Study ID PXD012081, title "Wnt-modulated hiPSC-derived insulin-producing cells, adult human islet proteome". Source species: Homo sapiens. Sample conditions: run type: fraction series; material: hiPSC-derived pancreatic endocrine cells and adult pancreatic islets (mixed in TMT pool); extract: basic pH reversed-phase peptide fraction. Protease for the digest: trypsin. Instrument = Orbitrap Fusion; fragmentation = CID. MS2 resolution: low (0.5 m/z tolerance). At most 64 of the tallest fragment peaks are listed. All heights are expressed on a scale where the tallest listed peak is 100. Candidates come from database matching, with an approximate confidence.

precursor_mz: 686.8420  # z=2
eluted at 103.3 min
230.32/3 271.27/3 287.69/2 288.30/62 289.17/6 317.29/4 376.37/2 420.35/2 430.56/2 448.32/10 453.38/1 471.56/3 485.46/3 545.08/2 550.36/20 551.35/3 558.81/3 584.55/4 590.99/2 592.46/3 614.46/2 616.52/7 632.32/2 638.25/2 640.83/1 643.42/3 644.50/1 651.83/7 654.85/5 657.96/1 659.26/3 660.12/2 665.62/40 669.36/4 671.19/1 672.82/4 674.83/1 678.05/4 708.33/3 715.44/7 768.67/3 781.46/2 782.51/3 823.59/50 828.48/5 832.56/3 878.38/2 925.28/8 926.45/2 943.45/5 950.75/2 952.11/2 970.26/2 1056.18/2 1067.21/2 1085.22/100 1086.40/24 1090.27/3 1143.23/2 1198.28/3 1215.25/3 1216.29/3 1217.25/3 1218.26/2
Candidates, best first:
- [TMT6plex]-SMPYDFDIR | secure, 99%
PTMs: a TMT 6/10/11-plex tag on the N-terminus; Bond coverage: 6 of 8; From protein: Extracellular sulfatase Sulf-1 (SULF1, Q8IWU6); Position in protein: 331-339; Measured neutral mass: 1371.669 Da; Residues the ladder does not order: F6-D7, I8-R9
Fragment ions: {"y2-NH3+": 271.27, "y2+": 288.30, "b1+": 317.29, "a2+": 420.35, "b2+": 448.32, "y4+": 550.36, "y4+ isotope": 551.35, "y5+": 665.62, "precursor-H2O++": 678.05, "b4+": 708.33, "b5+": 823.59, "y6+": 828.48}